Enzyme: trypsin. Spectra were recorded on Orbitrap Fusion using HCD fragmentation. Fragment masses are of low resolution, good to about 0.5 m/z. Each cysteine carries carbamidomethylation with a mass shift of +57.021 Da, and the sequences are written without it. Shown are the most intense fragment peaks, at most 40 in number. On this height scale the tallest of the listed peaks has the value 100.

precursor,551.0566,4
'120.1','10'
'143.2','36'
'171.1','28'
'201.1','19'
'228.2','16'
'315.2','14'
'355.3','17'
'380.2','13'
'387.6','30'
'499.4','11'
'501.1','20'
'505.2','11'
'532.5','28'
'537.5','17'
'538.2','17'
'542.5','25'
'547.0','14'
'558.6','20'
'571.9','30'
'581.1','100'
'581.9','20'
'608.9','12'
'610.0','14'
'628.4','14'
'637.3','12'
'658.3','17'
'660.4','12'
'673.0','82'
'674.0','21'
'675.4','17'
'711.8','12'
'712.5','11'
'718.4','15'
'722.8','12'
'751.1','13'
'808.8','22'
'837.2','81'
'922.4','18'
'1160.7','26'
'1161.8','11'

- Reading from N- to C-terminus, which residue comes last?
  Arginine (R)

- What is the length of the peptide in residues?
  It contains 22 residues.

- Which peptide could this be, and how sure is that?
  LGSTGIGDGVAIPHGKLPQLDR (prob. 99%)

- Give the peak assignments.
  a2 143.2, b2 171.1, y9++ 532.5, y16+++ 558.6, y10++ 581.1, y5 628.4, y11++ 637.3, y12++ 673.0, y13++ 722.8, y14++ 751.1, y15++ 808.8, y16++ 837.2, y18++ 922.4, y10 1160.7, y10 M+1 1161.8